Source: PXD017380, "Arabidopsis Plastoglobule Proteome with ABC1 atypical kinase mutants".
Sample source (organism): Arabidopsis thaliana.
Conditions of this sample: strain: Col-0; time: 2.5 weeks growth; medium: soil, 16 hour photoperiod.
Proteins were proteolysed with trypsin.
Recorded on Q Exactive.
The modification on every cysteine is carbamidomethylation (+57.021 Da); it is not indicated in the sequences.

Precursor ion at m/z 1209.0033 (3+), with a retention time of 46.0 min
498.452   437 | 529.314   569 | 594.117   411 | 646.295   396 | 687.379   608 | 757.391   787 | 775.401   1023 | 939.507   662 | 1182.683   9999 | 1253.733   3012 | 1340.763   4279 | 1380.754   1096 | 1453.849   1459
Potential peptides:
- LNTYTTVPVQSVDTVLLQQALSAPVLSVASPSAVR, toss-up
Observed mass: 3623.988 Da
Assigned peaks:
498.452   437 [none] | 529.314   569 [y5] | 594.117   411 [none] | 646.295   396 [none] | 687.379   608 [y7] | 757.391   787 [none] | 775.401   1023 [b7-18] | 939.507   662 [none] | 1182.683   9999 [y12] | 1253.733   3012 [y13] | 1340.763   4279 [y14] | 1380.754   1096 [none] | 1453.849   1459 [y15]